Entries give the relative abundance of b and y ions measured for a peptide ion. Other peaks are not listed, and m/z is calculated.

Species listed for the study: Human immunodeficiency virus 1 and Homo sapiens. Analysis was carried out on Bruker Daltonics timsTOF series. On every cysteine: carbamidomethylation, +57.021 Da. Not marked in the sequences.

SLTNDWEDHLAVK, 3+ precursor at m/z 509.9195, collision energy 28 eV
1. 302.171 ... 42 [b(3)]
2. 317.218 ... 100 [y(3)]
3. 341.698 ... 50 [y(6)^2]
4. 406.219 ... 61 [y(7)^2]
5. 430.302 ... 22 [y(4)]
6. 499.259 ... 25 [y(8)^2]
7. 549.728 ... 45 [b(9)^2]
8. 556.772 ... 50 [y(9)^2]
9. 567.361 ... 21 [y(5)]
10. 613.794 ... 71 [y(10)^2]
11. 664.318 ... 38 [y(11)^2]
12. 682.388 ... 22 [y(6)]
13. 811.431 ... 37 [y(7)]
14. 997.510 ... 38 [y(8)]
15. 1112.537 ... 50 [y(9)]

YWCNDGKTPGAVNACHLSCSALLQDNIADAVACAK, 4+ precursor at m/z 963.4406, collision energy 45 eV
1. 449.218 ... 100 [y(4)]
2. 513.211 ... 48 [b(8)^2]
3. 548.286 ... 80 [y(5)]
4. 590.248 ... 57 [b(10)^2]
5. 619.323 ... 95 [y(6)]
6. 624.224 ... 55 [b(4)]
7. 734.350 ... 68 [y(7)]
8. 739.250 ... 65 [b(5)]
9. 805.387 ... 94 [y(8)]
10. 918.471 ... 66 [y(9)]
11. 953.953 ... 48 [y(18)^2]
12. 972.928 ... 89 [b(17)^2]
13. 1016.444 ... 68 [b(18)^2]
14. 1025.415 ... 43 [b(8)]
15. 1032.514 ... 51 [y(10)]
16. 1147.541 ... 57 [y(11)]
17. 1175.494 ... 54 [b(21)^2]
18. 1232.036 ... 48 [b(22)^2]
19. 1288.578 ... 95 [b(23)^2]
20. 1467.142 ... 68 [b(26)^2]

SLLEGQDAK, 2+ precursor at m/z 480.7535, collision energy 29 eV
1. 201.123 ... 17 [b(2)]
2. 218.150 ... 24 [y(2)]
3. 314.207 ... 26 [b(3)]
4. 333.177 ... 23 [y(3)]
5. 461.235 ... 17 [y(4)]
6. 518.257 ... 36 [y(5)]
7. 647.299 ... 57 [y(6)]
8. 760.384 ... 100 [y(7)]
9. 873.468 ... 18 [y(8)]

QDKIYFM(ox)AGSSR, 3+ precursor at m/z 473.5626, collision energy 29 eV
1. 262.151 ... 28 [y(2)]
2. 349.183 ... 15 [y(3)]
3. 372.188 ... 35 [b(3)]
4. 406.204 ... 33 [y(4)]
5. 477.242 ... 100 [y(5)]
6. 485.272 ... 15 [b(4)]
7. 624.277 ... 21 [y(6)]
8. 771.345 ... 18 [y(7)]
9. 795.404 ... 17 [b(6)]
10. 934.409 ... 14 [y(8)]

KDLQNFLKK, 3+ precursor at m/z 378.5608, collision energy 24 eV
1. 244.129 ... 56 [b(2)]
2. 268.184 ... 100 [y(4)^2]
3. 275.208 ... 73 [y(2)]
4. 357.213 ... 63 [b(3)]
5. 388.292 ... 59 [y(3)]
6. 445.777 ... 36 [y(7)^2]
7. 485.272 ... 41 [b(4)]
8. 503.290 ... 76 [y(8)^2]
9. 535.360 ... 41 [y(4)]
10. 599.315 ... 44 [b(5)]
11. 649.403 ... 47 [y(5)]
12. 777.462 ... 39 [y(6)]

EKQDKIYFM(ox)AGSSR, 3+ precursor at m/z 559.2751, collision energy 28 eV
1. 312.642 ... 57 [y(6)^2]
2. 349.183 ... 92 [y(3)]
3. 371.708 ... 94 [b(6)^2]
4. 386.203 ... 34 [b(3)]
5. 406.204 ... 38 [y(4)]
6. 467.708 ... 55 [y(8)^2]
7. 477.242 ... 72 [y(5)]
8. 588.298 ... 58 [y(10)^2]
9. 600.292 ... 34 [b(9)^2]
10. 624.277 ... 72 [y(6)]
11. 629.325 ... 40 [b(5)]
12. 635.810 ... 29 [b(10)^2]
13. 645.811 ... 44 [y(11)^2]
14. 709.840 ... 26 [y(12)^2]
15. 742.409 ... 32 [b(6)]
16. 771.345 ... 29 [y(7)]
17. 773.888 ... 100 [y(13)^2]
18. 905.473 ... 33 [b(7)]
19. 934.409 ... 31 [y(8)]
20. 1052.541 ... 33 [b(8)]

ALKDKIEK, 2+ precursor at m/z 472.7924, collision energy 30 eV
1. 276.155 ... 24 [y(2)]
2. 313.223 ... 27 [b(3)]
3. 389.239 ... 32 [y(3)]
4. 428.250 ... 20 [b(4)]
5. 517.334 ... 27 [y(4)]
6. 556.345 ... 16 [b(5)]
7. 632.361 ... 100 [y(5)]
8. 669.429 ... 26 [b(6)]
9. 760.456 ... 94 [y(6)]
10. 798.472 ... 16 [b(7)]
11. 873.540 ... 25 [y(7)]

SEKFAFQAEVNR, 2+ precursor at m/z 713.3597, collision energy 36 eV
1. 289.162 ... 34 [y(2)]
2. 345.177 ... 25 [b(3)]
3. 388.230 ... 41 [y(3)]
4. 492.245 ... 68 [b(4)]
5. 517.273 ... 68 [y(4)]
6. 563.282 ... 65 [b(5)]
7. 588.310 ... 83 [y(5)]
8. 710.351 ... 47 [b(6)]
9. 716.369 ... 60 [y(6)]
10. 838.409 ... 50 [b(7)]
11. 863.437 ... 56 [y(7)]
12. 934.474 ... 100 [y(8)]
13. 1038.489 ... 47 [b(9)]
14. 1081.542 ... 39 [y(9)]

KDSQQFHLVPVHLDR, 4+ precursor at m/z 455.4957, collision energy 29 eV
1. 270.648 ... 44 [y(4)^2]
2. 290.146 ... 100 [y(2)]
3. 331.161 ... 36 [b(3)]
4. 368.709 ... 47 [y(6)^2]
5. 403.230 ... 27 [y(3)]
6. 436.206 ... 51 [b(7)^2]
7. 459.220 ... 32 [b(4)]
8. 474.785 ... 29 [y(8)^2]
9. 540.289 ... 42 [y(4)]
10. 542.283 ... 79 [b(9)^2]
11. 543.314 ... 41 [y(9)^2]
12. 590.809 ... 58 [b(10)^2]
13. 639.357 ... 55 [y(5)]
14. 734.347 ... 34 [b(6)]
15. 736.410 ... 34 [y(6)]
16. 835.478 ... 62 [y(7)]
17. 871.406 ... 24 [b(7)]